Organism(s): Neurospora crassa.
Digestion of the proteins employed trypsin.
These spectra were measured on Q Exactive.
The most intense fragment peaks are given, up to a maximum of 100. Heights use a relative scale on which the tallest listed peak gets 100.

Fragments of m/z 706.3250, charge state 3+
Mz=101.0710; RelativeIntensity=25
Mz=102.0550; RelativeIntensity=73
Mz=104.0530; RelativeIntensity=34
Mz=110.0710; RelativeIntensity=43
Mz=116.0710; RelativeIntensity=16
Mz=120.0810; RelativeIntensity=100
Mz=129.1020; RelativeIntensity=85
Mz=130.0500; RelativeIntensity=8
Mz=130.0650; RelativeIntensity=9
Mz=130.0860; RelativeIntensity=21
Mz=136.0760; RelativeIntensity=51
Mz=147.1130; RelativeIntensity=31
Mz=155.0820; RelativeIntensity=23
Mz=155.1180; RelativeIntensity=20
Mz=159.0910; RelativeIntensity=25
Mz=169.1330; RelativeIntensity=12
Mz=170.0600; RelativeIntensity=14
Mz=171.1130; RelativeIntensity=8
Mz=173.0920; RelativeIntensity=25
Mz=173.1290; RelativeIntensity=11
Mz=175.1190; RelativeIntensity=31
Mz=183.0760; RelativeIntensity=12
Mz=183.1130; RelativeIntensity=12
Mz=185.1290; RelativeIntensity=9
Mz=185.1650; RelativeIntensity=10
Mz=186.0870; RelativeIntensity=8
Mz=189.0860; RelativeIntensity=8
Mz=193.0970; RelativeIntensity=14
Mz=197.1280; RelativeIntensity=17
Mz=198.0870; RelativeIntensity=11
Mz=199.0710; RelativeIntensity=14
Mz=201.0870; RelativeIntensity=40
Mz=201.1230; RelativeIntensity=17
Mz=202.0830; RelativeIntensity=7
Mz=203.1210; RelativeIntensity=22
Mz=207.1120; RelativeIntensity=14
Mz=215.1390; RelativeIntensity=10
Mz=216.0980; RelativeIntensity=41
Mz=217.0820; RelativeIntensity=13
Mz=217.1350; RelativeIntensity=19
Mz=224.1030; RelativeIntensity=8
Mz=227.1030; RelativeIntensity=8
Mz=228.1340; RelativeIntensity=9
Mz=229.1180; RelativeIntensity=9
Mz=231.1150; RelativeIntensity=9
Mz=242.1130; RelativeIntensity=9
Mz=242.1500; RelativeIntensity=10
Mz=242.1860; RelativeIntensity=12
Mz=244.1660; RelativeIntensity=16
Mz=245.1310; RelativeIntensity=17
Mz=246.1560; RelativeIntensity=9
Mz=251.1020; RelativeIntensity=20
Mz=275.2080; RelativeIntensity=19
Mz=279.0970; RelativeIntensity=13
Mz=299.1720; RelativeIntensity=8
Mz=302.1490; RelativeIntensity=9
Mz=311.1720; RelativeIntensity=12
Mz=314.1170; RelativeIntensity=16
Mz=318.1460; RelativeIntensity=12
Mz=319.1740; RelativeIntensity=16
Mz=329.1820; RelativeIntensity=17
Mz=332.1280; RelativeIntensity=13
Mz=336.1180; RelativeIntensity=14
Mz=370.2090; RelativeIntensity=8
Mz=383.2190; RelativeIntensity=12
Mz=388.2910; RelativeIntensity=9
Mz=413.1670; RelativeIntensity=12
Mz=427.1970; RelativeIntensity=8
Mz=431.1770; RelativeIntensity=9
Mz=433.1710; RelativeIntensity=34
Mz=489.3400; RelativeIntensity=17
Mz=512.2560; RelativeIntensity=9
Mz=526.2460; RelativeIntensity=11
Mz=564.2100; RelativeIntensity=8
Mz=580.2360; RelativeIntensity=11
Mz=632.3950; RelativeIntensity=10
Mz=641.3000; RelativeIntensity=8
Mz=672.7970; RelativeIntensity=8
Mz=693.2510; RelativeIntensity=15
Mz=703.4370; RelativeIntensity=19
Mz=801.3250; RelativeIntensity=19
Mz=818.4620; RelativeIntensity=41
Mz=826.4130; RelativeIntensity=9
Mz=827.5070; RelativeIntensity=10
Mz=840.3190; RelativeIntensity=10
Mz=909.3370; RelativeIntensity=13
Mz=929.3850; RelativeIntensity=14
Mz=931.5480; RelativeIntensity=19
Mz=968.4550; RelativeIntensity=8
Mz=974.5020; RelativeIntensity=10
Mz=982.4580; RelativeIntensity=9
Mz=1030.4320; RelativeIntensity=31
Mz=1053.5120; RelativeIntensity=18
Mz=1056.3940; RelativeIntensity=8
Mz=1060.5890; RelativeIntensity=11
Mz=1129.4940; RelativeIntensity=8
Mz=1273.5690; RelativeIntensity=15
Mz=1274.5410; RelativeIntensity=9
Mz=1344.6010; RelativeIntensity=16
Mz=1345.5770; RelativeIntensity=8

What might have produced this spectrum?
{"EAMLSQIAGSVTQC(+57.02)EEHAR": "90%"}

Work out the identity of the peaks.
{"y1": 175.1190, "y2": 246.1560, "y3": 383.2190, "y4": 512.2560, "y5": 641.3000, "y6": 801.3250, "y7": 929.3850, "y8": 1030.4320, "y9": 1129.4940, "y11": 1273.5690, "y12": 1344.6010, "y12²⁺": 672.7970, "b2": 201.0870, "b3": 332.1280, "b2-H2O": 183.0760, "b3-H2O": 314.1170, "b4-H2O": 427.1970, "b8-H2O": 826.4130, "a1": 102.0550, "a2": 173.0920, "int(AGS-H2O)": 198.0870, "int(AGS)": 216.0980, "int(IAG)": 242.1500, "int(LSQ-H2O)": 311.1720, "int(LSQ)": 329.1820, "int(QIAG)": 370.2090, "imm Q": 101.0710, "imm M": 104.0530, "imm H": 110.0710}

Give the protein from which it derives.
GTPase FZO1 (uvs-5, Q7RXS3), residues 666 to 684.

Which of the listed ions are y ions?
y1, y2, y3, y4, y5, y6, y7, y8, y9, y11 and y12.